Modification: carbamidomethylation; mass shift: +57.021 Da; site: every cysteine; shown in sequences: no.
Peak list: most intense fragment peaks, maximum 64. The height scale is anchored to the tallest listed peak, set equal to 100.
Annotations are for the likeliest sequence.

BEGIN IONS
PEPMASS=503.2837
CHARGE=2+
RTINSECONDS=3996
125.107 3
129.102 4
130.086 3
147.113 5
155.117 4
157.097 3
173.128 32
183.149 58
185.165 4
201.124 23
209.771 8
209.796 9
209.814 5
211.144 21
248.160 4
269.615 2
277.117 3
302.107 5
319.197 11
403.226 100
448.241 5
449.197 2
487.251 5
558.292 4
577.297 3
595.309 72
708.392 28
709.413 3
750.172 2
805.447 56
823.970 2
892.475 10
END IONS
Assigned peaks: 147.113 y1; 248.160 y2; 319.197 y3; 448.241 y4; 595.309 y5; 708.392 y6; 805.447 y7; 403.226 y7^2; 892.475 y8; 201.124 b2; 129.102 y1-18; 130.086 y1-17; 577.297 y5-18; 173.128 a2; 183.149 internal-PI-28; 211.144 internal-PI; 277.117 internal-FE; 558.292 internal-PIFEA
Putative IDs:
* LSPIFEATK - 0.99
Modifications: none | Theoretical neutral mass: 1004.5542 Da | Precursor error: -1.4 ppm | Matched intensity: 88% | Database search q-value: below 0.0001 | Protein's organism: Liquorilactobacillus hordei | Residues whose order the peaks leave open: none

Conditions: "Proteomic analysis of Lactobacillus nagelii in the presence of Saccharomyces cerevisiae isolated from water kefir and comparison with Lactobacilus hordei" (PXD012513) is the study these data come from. Sample details: organism: Liquorilactobacillus hordei; strain: TMW 1.1822; material: whole culture cells; treatment: none (single culture); time: 10 hour; medium: water kefir medium. Proteins were subjected to digestion with trypsin. Acquisition details: instrument Q Exactive HF, fragmentation HCD.